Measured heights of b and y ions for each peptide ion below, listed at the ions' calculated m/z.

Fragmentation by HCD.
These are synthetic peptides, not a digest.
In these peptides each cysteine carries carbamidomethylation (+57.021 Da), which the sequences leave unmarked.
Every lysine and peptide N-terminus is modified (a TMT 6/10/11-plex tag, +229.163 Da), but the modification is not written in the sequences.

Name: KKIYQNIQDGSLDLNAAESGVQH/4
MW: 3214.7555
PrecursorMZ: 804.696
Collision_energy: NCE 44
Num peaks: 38
156.077 529 y1
264.132 10 y5^2
284.135 120 y2
294.218 20 b1^2
315.567 20 b2^3
353.262 30 b3^3
383.204 40 y3
407.616 80 b4^3
440.225 100 y4
450.302 180 b5^3
472.847 100 b2^2
488.316 519 b6^3
526.011 130 b7^3
527.257 150 y5
529.389 140 b3^2
568.697 100 b8^3
587.428 80 b1
607.040 180 b9^3
610.920 190 b4^2
626.047 60 b10^3
655.057 20 b11^3
656.300 60 y6
674.950 320 b5^2
727.337 90 y7
731.094 50 b13^3
731.971 999 b6^2
788.513 210 b7^2
798.374 40 y8
852.542 100 b8^2
910.056 180 b9^2
912.417 30 y9
938.567 60 b10^2
944.686 30 b2
982.083 70 b11^2
1057.770 20 b3
1096.138 90 b13^2
1220.833 20 b4
1462.935 20 b6

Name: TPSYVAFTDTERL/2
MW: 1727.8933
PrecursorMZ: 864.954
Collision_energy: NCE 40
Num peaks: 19
288.203 330 y2
331.218 999 b1
417.246 80 y3
515.303 150 b3
518.293 849 y4
633.320 70 y5
678.366 490 b4
734.368 80 y6
777.434 310 b5
799.407 40 b12^2
848.472 290 b6
881.436 90 y7
952.473 140 y8
995.540 70 b7
1051.542 80 y9
1211.615 70 b9
1214.605 70 y10
1301.637 80 y11
1398.690 390 y12

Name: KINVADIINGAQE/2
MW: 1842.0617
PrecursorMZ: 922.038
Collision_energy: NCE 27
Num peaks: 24
276.119 380 y2
347.156 50 y3
404.178 80 y4
518.221 230 y5
550.347 999 b6^2
587.428 100 b1
606.889 759 b7^2
631.305 110 y6
663.431 669 b8^2
700.512 60 b2
720.453 589 b9^2
744.389 50 y7
748.964 629 b10^2
784.482 799 b11^2
814.555 50 b3
848.512 509 b12^2
859.416 10 y8
984.661 90 b5
1099.688 220 b6
1212.772 180 b7
1325.856 210 b8
1439.899 70 b9
1496.920 30 b10
1567.957 70 b11

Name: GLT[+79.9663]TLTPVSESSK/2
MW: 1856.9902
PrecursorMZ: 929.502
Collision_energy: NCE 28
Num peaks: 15
287.192 70 b1
376.276 859 y1
400.276 280 b2
463.308 140 y2
550.340 260 y3
581.290 60 b3
679.382 80 y4
766.414 170 y5
795.422 150 b5
865.483 859 y6
896.469 80 b6
962.536 999 y7
1063.583 380 y8
1176.667 120 y9
1277.715 430 y10

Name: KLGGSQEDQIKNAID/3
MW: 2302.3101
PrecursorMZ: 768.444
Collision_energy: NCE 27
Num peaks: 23
247.129 45 y2
294.218 68 b1^2
350.760 68 b2^2
379.270 68 b3^2
407.781 45 b4^2
451.297 91 b5^2
515.326 204 b6^2
579.848 295 b7^2
587.428 45 b1
637.361 999 b8^2
700.512 23 b2
701.391 613 b9^2
757.933 318 b10^2
789.467 341 y5
901.587 23 b5
902.551 91 y6
936.562 91 b11^2
993.583 45 b12^2
1029.102 45 b13^2
1030.609 136 y7
1145.636 68 y8
1273.715 23 b8
1274.679 45 y9

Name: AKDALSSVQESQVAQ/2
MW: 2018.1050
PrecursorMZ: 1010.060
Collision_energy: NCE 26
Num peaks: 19
445.241 20 y4
615.877 30 b8^2
658.465 10 b2
679.906 80 b9^2
744.427 200 b10^2
773.492 90 b3
787.943 160 b11^2
789.374 20 y7
844.529 10 b4
851.972 679 b12^2
901.507 999 b13^2
937.025 649 b14^2
957.613 50 b5
1044.645 20 b6
1131.677 10 b7
1230.746 50 b8
1358.804 40 b9
1487.847 30 b10
1574.879 10 b11

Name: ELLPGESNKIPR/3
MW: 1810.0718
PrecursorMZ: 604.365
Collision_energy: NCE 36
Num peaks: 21
175.119 230 y1
272.172 198 y2
359.213 373 b1
385.256 44 y3
472.297 999 b2
565.330 55 y8^2
585.381 999 b3
613.856 922 y9^2
670.398 220 y10^2
713.919 494 b9^2
726.940 307 y11^2
739.455 99 b5
742.514 33 y4
770.461 263 b10^2
818.987 198 b11^2
868.498 209 b6
943.589 55 y6
955.530 154 b7
1069.573 220 b8
1129.653 88 y8
1226.705 823 y9

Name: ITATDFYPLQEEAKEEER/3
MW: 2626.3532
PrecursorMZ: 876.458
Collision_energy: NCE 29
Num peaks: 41
175.119 330 y1
304.162 390 y2
343.254 490 b1
433.204 120 y3
444.302 170 b2
460.256 20 y5^2
495.775 220 y6^2
515.339 180 b3
560.296 120 y7^2
562.247 60 y4
616.387 130 b4
624.817 60 y8^2
688.846 100 y9^2
731.414 999 b5
745.388 30 y10^2
793.915 699 y11^2
875.446 140 y12^2
878.482 709 b6
919.505 40 y5
948.981 500 y13^2
990.542 130 y6
1006.494 90 y14^2
1033.564 50 b14^2
1041.545 699 b7
1057.018 120 y15^2
1092.536 170 y16^2
1098.085 90 b15^2
1119.584 100 y7
1138.598 20 b8
1143.060 380 y17^2
1162.607 180 b16^2
1227.128 230 b17^2
1248.627 220 y8
1251.682 80 b9
1376.686 170 y9
1379.741 30 b10
1489.770 100 y10
1508.783 50 b11
1586.822 529 y11
1637.826 40 b12
1749.886 50 y12

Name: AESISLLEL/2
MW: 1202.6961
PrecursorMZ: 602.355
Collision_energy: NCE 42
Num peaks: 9
132.102 150 y1
261.145 10 y2
301.207 80 b1
430.250 200 b2
517.282 480 b3
630.366 360 b4
717.398 999 b5
830.482 260 b6
943.566 20 b7